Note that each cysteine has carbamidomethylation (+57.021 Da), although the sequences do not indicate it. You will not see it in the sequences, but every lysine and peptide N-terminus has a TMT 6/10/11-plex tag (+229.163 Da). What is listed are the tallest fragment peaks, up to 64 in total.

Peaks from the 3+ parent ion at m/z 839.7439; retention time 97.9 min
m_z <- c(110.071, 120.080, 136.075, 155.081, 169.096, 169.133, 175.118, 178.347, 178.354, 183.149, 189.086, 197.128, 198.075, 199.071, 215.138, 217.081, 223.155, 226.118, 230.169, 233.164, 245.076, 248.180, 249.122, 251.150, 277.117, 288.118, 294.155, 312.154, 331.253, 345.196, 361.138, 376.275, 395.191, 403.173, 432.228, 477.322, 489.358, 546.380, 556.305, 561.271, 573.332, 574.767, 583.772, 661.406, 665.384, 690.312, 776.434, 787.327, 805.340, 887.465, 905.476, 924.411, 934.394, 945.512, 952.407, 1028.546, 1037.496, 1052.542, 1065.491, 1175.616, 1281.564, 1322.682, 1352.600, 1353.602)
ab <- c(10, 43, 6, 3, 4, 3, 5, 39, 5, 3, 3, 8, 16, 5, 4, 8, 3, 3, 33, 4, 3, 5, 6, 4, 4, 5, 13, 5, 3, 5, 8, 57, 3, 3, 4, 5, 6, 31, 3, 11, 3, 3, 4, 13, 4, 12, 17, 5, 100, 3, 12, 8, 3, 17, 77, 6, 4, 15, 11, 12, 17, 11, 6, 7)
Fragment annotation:
  376.275 y(1)
  489.358 y(2)
  546.380 y(3)
  661.406 y(4)
  776.434 y(5)
  905.476 y(6)
  1052.542 y(7)
  345.196 b(1)
  432.228 b(2)
  561.271 b(3)
  690.312 b(4)
  805.340 b(5)
  952.407 b(6)
  1065.491 b(7)
  1281.564 b(9)
  1352.600 b(10)
  887.465 y(6)-18
  787.327 b(5)-18
  934.394 b(6)-18
  924.411 a(6)
  1037.496 a(7)
  189.086 SE-28 internal
  197.128 LT-18 internal
  199.071 SE-18 internal
  215.138 LT internal
  217.081 SE internal
  245.076 ED internal
  249.122 FE-28 internal
  277.117 FE internal
  288.118 TDA internal
  120.080 F immonium
  230.169 tag ion
  1353.602 b(10) isotope
Peptide call: DSEEDFLTDAIFEDDGIK 0.99
Elemental formula: C105[13C]8H171N21[15N]2O41
Bonds covered: 16 of 17
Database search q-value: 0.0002
Measured neutral mass: 2516.210 Da
Order not fixed by the main ion series: T8-D9

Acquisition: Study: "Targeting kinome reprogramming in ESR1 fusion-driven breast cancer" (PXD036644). Organisms in this study: Homo sapiens and Mus musculus. Sample details: material: patient-derived xenograft tumor; clinical group: ER-positive breast cancer; fraction: 04. The peptides result from digestion with trypsin. Instrument: LTQ Orbitrap; fragmentation: HCD.